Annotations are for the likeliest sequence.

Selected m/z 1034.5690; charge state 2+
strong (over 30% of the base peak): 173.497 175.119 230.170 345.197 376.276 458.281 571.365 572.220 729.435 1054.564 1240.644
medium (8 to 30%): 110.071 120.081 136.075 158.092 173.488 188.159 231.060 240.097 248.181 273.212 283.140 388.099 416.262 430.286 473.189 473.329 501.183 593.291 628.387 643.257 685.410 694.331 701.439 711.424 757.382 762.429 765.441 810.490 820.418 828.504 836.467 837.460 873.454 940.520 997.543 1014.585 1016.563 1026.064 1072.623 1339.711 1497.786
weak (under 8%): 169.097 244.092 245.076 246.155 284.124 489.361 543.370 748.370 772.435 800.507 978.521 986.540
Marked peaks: 158.092 y1-NH3, 169.097 int PA, 175.119 y1, 230.170 tag ion, 246.155 y2, 283.140 int PAN, 345.197 b1, 416.262 y4, 430.286 a2, 458.281 b2, 543.370 a3, 571.365 b3, 628.387 b4, 701.439 a5, 711.424 b5-H2O, 729.435 b5, 772.435 y7, 800.507 a6, 810.490 b6-H2O, 828.504 b6, 940.520 y9, 997.543 y10, 1014.585 b7, 1026.064 precursor-NH3^2, 1054.564 y11, 1240.644 y12, 1339.711 y13, 1497.786 y15
Top hit: (tmt)-DLLGTVWGGPANLEAVAR, probability 0.99
Modified residues: a TMT 6/10/11-plex tag on the N-terminus
Molecular formula: C90[13C]4H151N24[15N]O27
Calculated monoisotopic mass: 2067.1316 Da
Matched intensity: 58%
Cleavages seen: 13 of 17
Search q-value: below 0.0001
Source protein: Ethylmalonyl-CoA decarboxylase (ECHDC1, A0A4X1UC77)
Position in protein: 283-300
Measured neutral mass: 2067.123 Da
Order taken from the database: P10-A11, N12-E14, A15-V16

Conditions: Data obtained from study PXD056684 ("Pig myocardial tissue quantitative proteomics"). Organism of origin: Sus scrofa domesticus. Experimental condition: strain: Large White; material: myocardial tissue. The protease used was trypsin. For these measurements the instrument was Orbitrap Fusion and fragmentation was done by HCD.